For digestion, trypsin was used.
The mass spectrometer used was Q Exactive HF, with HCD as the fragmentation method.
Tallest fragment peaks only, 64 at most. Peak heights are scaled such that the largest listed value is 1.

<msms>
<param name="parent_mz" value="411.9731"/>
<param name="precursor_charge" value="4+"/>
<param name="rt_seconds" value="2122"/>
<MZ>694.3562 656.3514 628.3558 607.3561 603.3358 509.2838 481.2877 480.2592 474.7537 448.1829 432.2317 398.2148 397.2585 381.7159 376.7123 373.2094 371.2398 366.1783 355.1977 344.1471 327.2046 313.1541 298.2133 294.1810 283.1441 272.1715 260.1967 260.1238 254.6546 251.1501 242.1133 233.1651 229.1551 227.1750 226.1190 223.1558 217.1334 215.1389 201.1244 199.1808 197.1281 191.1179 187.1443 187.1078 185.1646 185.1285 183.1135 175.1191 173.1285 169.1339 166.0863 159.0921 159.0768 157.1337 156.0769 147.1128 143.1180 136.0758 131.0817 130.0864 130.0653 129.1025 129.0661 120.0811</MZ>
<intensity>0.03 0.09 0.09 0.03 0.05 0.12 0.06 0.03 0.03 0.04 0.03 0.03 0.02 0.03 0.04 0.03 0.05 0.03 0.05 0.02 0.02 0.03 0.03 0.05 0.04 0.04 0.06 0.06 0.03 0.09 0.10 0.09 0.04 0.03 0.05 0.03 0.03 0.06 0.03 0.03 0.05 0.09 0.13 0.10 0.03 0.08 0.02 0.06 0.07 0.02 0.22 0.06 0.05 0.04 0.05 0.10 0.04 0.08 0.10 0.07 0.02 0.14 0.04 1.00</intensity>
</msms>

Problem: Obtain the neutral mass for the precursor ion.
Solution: 1643.863 Da, found by subtracting 1.00728 from the m/z and multiplying the difference by 4.

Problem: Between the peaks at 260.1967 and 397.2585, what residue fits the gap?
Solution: Peak-to-peak difference 137.0618; matches histidine (H), residue mass 137.0589.

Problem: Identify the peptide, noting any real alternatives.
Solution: SATLPQVADHLDHIK (confident, 99%)

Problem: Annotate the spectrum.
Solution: y1-H2O+ at 129.1025, y1-NH3+ at 130.0864, a2+ at 131.0817, y1+ at 147.1128, b2+ at 159.0768, b3-H2O+ at 242.1133, b3+ at 260.1238, y2+ at 260.1967, b4-H2O+ at 355.1977, b4+ at 373.2094, y6++ at 381.7159, y3+ at 397.2585, y8++ at 474.7537, y5-H2O+ at 607.3561

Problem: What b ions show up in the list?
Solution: b2, b3 and b4.

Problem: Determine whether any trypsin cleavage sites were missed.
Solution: There are none.